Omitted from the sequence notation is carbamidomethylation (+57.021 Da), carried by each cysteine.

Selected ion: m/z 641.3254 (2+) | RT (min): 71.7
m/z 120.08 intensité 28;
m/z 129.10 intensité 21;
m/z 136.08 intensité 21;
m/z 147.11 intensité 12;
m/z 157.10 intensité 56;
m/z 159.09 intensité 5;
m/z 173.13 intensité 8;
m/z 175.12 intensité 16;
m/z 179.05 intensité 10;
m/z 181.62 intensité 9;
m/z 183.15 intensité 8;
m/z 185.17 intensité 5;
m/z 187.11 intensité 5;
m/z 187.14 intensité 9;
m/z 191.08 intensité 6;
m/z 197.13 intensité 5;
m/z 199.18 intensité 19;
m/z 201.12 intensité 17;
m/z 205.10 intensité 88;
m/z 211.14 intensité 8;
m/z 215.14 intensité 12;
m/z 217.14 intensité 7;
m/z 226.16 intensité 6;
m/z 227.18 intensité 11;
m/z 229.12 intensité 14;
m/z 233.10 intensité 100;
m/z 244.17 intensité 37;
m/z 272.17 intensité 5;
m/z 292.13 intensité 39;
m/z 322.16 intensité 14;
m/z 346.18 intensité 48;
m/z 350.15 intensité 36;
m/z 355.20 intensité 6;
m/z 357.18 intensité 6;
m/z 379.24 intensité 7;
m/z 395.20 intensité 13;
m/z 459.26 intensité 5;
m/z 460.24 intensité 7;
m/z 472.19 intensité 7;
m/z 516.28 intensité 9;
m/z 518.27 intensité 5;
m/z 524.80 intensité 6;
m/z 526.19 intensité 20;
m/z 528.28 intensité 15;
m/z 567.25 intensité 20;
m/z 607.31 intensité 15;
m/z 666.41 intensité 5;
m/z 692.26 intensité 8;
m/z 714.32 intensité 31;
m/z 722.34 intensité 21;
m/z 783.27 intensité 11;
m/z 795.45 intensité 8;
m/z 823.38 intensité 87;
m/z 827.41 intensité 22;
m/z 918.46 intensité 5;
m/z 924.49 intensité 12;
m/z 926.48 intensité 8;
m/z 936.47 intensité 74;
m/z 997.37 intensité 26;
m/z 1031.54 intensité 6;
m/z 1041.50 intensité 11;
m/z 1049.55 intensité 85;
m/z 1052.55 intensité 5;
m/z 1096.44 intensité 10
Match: TMLLTDFSEPK
Est. probability: 99%
Chemical formula: C57H92N12O19S
Error: +3.1 ppm
Share of listed intensity explained: 57%
Cleavages seen: 8 of 10
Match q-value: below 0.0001
From protein: AT hook containing transcription factor 1 (Ahctf1, A0A8C2MCJ9)
Position in protein: 2079-2089
Taxon: Cricetulus griseus
Order taken from the database: T1-M2, S8-E9
Ions assigned:
m/z 120.08 intensité 28 immonium F;
m/z 129.10 intensité 21 y1-H2O;
m/z 136.08 intensité 21 ?;
m/z 147.11 intensité 12 y1;
m/z 157.10 intensité 56 ?;
m/z 159.09 intensité 5 ?;
m/z 173.13 intensité 8 ?;
m/z 175.12 intensité 16 ?;
m/z 179.05 intensité 10 ?;
m/z 181.62 intensité 9 ?;
m/z 183.15 intensité 8 ?;
m/z 185.17 intensité 5 ?;
m/z 187.11 intensité 5 ?;
m/z 187.14 intensité 9 int(LT-CO);
m/z 191.08 intensité 6 ?;
m/z 197.13 intensité 5 int(LT-H2O);
m/z 199.18 intensité 19 int(LL-CO);
m/z 201.12 intensité 17 ?;
m/z 205.10 intensité 88 a2;
m/z 211.14 intensité 8 ?;
m/z 215.14 intensité 12 int(LT);
m/z 217.14 intensité 7 ?;
m/z 226.16 intensité 6 y2-H2O;
m/z 227.18 intensité 11 int(LL);
m/z 229.12 intensité 14 ?;
m/z 233.10 intensité 100 b2;
m/z 244.17 intensité 37 y2;
m/z 272.17 intensité 5 ?;
m/z 292.13 intensité 39 ?;
m/z 322.16 intensité 14 ?;
m/z 346.18 intensité 48 b3;
m/z 350.15 intensité 36 ?;
m/z 355.20 intensité 6 y3-H2O;
m/z 357.18 intensité 6 ?;
m/z 379.24 intensité 7 ?;
m/z 395.20 intensité 13 ?;
m/z 459.26 intensité 5 b4;
m/z 460.24 intensité 7 y4;
m/z 472.19 intensité 7 ?;
m/z 516.28 intensité 9 y9-H2O++;
m/z 518.27 intensité 5 ?;
m/z 524.80 intensité 6 ?;
m/z 526.19 intensité 20 ?;
m/z 528.28 intensité 15 ?;
m/z 567.25 intensité 20 ?;
m/z 607.31 intensité 15 y5;
m/z 666.41 intensité 5 ?;
m/z 692.26 intensité 8 ?;
m/z 714.32 intensité 31 ?;
m/z 722.34 intensité 21 y6;
m/z 783.27 intensité 11 ?;
m/z 795.45 intensité 8 ?;
m/z 823.38 intensité 87 y7;
m/z 827.41 intensité 22 ?;
m/z 918.46 intensité 5 y8-H2O;
m/z 924.49 intensité 12 ?;
m/z 926.48 intensité 8 ?;
m/z 936.47 intensité 74 y8;
m/z 997.37 intensité 26 ?;
m/z 1031.54 intensité 6 y9-H2O;
m/z 1041.50 intensité 11 ?;
m/z 1049.55 intensité 85 y9;
m/z 1052.55 intensité 5 ?;
m/z 1096.44 intensité 10 ?
Probable co-eluting peptide: HDGSEPCVDVLFGDGYR (3+), giving 175.12 = y1, 395.20 = y3, 526.19 = b5, 567.25 = y5, 714.32 = y6, 783.27 = b7, 827.41 = y7, 926.48 = y8, 997.37 = b9, 1041.50 = y9, 1096.44 = b10

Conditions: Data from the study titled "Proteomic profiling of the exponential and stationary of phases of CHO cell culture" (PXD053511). Source organism: Cricetulus griseus. Experimental condition: strain: CHO-K1GS (non-antibody producing); material: cell pellet; medium: CD FortiCHO with 4 mM L-glutamine; treatment: cycloheximide before harvest; dose: 100 µg/ml for 5 min; time: 96 h (exponential phase). The sample was digested using trypsin. Instrument: Orbitrap Eclipse (fragmentation by HCD).